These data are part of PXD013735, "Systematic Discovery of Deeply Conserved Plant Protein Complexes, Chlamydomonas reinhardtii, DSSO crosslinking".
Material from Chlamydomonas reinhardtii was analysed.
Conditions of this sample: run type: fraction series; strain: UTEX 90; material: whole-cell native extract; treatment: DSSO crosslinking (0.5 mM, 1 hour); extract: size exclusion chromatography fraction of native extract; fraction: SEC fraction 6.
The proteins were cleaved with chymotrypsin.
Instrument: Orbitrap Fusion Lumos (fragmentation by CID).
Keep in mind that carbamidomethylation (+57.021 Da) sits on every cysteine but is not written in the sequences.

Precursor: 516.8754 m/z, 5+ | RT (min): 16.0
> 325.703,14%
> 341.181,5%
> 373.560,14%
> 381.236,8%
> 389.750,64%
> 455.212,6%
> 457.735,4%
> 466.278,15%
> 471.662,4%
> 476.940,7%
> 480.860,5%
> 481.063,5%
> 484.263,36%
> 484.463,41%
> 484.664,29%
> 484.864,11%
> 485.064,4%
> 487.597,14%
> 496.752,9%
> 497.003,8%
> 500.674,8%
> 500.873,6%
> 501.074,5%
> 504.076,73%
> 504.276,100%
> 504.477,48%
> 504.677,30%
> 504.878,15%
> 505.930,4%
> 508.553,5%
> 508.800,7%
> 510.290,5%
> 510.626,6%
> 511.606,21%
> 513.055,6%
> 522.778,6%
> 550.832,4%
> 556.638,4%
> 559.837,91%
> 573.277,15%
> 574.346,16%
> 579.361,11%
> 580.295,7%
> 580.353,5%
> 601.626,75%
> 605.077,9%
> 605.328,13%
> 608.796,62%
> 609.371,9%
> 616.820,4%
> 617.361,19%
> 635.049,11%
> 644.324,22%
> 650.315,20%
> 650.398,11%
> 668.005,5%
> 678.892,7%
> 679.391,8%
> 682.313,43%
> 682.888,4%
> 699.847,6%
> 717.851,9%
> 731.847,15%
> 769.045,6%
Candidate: VNRVRCESSGAM[+15.9949]VPKDKAIKRY, probability 90%
Calculated mass: 2579.3424 Da
Precursor mass error: -0.7 ppm
Share of listed intensity explained: 64%
Bonds covered: 9 of 21
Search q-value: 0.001
Protein: 40S ribosomal protein S26 (CHLRE_16g682300v5, A0A2K3CV04)
Position in protein: 18-39
Neutral mass: 2579.341 Da
Specificity: one end was not made by the enzyme
Order not fixed by the main ion series: V1-E7, S8-G10, P14-D16, K20-Y22
Assignments:
> 325.703,14% = y5²⁺
> 341.181,5% = internal PKD
> 373.560,14% = y9³⁺
> 381.236,8% = y6-NH3²⁺
> 389.750,64% = y6²⁺
> 455.212,6% = b12³⁺
> 457.735,4% = b7²⁺
> 466.278,15% = y3
> 471.662,4% = ?
> 476.940,7% = ?
> 480.860,5% = ?
> 481.063,5% = ?
> 484.263,36% = ?
> 484.463,41% = ?
> 484.664,29% = ?
> 484.864,11% = ?
> 485.064,4% = ?
> 487.597,14% = ?
> 496.752,9% = ?
> 497.003,8% = ?
> 500.674,8% = ?
> 500.873,6% = ?
> 501.074,5% = ?
> 504.076,73% = precursor-CH4SO⁵⁺
> 504.276,100% = precursor-CH4SO⁵⁺ M+1
> 504.477,48% = precursor-CH4SO⁵⁺ M+2
> 504.677,30% = precursor-CH4SO⁵⁺ M+3
> 504.878,15% = ?
> 505.930,4% = ?
> 508.553,5% = ?
> 508.800,7% = ?
> 510.290,5% = ?
> 510.626,6% = ?
> 511.606,21% = ?
> 513.055,6% = ?
> 522.778,6% = ?
> 550.832,4% = y9-H2O²⁺
> 556.638,4% = ?
> 559.837,91% = y9²⁺
> 573.277,15% = b10²⁺
> 574.346,16% = ?
> 579.361,11% = y4
> 580.295,7% = ?
> 580.353,5% = ?
> 601.626,75% = b16³⁺
> 605.077,9% = ?
> 605.328,13% = ?
> 608.796,62% = b11²⁺
> 609.371,9% = y10²⁺
> 616.820,4% = ?
> 617.361,19% = ?
> 635.049,11% = ?
> 644.324,22% = b17³⁺
> 650.315,20% = ?
> 650.398,11% = y5
> 668.005,5% = b18³⁺
> 678.892,7% = ?
> 679.391,8% = ?
> 682.313,43% = b12²⁺
> 682.888,4% = y11²⁺
> 699.847,6% = ?
> 717.851,9% = ?
> 731.847,15% = b13²⁺
> 769.045,6% = ?